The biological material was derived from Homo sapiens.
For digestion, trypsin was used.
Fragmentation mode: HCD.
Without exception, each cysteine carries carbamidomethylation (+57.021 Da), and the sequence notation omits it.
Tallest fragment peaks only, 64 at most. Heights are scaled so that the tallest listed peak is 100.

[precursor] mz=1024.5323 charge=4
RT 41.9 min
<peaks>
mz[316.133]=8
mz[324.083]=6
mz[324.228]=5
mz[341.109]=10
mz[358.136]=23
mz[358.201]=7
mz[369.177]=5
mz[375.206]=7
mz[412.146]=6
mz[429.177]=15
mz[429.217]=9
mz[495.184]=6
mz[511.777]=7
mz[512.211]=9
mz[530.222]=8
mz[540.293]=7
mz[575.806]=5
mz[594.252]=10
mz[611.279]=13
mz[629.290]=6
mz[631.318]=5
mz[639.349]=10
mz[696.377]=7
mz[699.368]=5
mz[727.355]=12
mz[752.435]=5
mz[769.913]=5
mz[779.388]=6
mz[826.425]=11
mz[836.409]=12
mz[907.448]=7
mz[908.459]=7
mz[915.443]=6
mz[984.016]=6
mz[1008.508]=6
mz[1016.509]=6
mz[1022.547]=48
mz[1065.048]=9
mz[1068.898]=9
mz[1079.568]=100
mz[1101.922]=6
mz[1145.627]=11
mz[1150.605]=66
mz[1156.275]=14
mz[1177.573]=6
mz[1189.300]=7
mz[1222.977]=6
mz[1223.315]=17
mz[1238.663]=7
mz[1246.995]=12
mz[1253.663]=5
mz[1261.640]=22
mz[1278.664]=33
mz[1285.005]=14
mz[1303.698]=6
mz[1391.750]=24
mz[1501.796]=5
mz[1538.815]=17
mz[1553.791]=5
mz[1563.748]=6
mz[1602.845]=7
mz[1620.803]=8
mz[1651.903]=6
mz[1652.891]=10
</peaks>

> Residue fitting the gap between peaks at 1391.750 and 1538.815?
Observed 147.065, residue mass 147.068, matched to phenylalanine (F).

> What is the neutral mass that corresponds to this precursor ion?
It comes to 4094.100 Da, via (m/z − 1.00728) × 4.

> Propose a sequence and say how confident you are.
* NQDATVYVGGLDEKVSEPLLWELFLQAGPVVNTHMPK | 0.99

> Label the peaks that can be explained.
375.21 y3+
727.36 y6+
826.43 y7+
1022.55 y9+
511.78 y9++
1079.57 y10+
540.29 y10++
1150.61 y11+
575.81 y11++
1278.66 y12+
1391.75 y13+
696.38 y13++
1538.82 y14+
769.91 y14++
1651.90 y15+
984.02 y17++
1145.63 y20++
1253.66 y22++
1602.85 y29++
1068.90 y29+++
1101.92 y30+++
1156.28 y31+++
1189.30 y32+++
1222.98 y33+++
1285.01 y35+++
358.14 b3+
429.18 b4+
530.22 b5+
629.29 b6+
1008.51 b19++
1065.05 b20++
908.46 y8-NH3+
1261.64 y12-NH3+
631.32 y12-NH3++
341.11 b3-NH3+
412.15 b4-NH3+
512.21 b5-H2O+
611.28 b6-H2O+
316.13 int WE
324.23 int PLL
429.22 int LWE
639.35 int PLLWE
752.44 int PLLWEL
1223.32 y33+++ iso1

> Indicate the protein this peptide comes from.
Splicing factor 3B subunit 4 (SF3B4, Q15427), residues 10 to 46.

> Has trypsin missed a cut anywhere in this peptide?
1, after K14.

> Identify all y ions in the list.
y3, y6, y7, y9, y10, y11, y12, y13, y14, y15, y17, y20, y22, y29, y30, y31, y32, y33 and y35.